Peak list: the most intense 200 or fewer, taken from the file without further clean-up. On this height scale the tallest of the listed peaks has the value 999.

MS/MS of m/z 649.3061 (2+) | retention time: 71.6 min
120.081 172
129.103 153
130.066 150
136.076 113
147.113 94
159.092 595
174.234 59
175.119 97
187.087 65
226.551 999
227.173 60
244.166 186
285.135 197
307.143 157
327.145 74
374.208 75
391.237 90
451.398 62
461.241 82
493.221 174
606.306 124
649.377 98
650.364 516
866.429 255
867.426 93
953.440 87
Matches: {"ASWSPYLWC[+57.0215]K": 0.99}
PTMs: carbamidomethylation on C9
Molecular formula: C62H84N14O15S
Matched intensity: 43%
Cleavages seen: 6 of 9
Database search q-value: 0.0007
Precursor neutral mass: 1296.598 Da
Order not shown by the fragments: A1-W3, P5-Y6
Matched peaks:
y1-H2O 129.103
Imm-Y 136.076
y1 147.113
Imm-W 159.092
y2 307.143
b3-H2O 327.145
internal-PYL 374.208
internal-SPYL 461.241
y3 493.221
y4 606.306
y6 866.429
y6+i 867.426
y7 953.440

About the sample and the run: The sample derives from Fomitopsis pinicola. The protein sample was treated with trypsin for digestion. Instrument for these spectra: Orbitrap Exploris 480.